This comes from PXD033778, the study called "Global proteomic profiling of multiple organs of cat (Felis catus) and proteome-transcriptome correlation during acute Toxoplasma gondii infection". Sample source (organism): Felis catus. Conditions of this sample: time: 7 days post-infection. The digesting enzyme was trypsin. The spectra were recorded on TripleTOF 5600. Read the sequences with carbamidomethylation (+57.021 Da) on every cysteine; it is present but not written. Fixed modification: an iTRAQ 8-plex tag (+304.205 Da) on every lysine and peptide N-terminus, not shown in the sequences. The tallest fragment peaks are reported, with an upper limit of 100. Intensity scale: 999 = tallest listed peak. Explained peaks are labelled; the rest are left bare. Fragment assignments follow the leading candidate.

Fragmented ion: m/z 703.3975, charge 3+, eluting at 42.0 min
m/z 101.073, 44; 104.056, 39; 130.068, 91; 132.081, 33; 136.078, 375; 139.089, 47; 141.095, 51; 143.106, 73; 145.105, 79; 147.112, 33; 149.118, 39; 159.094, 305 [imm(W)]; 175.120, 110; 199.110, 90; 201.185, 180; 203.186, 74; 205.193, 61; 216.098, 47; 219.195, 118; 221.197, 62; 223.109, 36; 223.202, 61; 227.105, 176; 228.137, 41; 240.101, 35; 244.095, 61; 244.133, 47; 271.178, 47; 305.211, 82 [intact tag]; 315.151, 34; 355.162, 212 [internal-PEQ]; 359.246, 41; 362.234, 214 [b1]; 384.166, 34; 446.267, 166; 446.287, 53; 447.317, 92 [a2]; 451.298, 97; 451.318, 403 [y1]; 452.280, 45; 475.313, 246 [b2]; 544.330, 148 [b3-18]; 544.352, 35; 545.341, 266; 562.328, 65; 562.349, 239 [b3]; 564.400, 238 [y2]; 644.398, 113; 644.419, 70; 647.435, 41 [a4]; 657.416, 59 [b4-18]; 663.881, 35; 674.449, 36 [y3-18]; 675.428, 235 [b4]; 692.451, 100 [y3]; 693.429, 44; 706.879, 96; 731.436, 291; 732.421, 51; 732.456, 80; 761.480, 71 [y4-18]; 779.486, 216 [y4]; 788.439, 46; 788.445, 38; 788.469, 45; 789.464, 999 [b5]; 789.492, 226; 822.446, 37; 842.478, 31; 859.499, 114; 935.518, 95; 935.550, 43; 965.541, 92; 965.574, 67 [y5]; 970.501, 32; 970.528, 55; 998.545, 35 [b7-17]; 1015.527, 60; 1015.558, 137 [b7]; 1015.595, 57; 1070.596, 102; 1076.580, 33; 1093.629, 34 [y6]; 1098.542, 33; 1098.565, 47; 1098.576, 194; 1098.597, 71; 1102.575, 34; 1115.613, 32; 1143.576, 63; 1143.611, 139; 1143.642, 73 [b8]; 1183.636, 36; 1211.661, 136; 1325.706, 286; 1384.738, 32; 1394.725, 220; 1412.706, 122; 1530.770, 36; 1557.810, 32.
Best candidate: GISLNPEQWSQLK - 99%
Mods: only the fixed ones
Calculated monoisotopic mass: 2107.1887 Da
Precursor mass error: -8.5 ppm
Explained intensity: 40%
Measured neutral mass: 2107.171 Da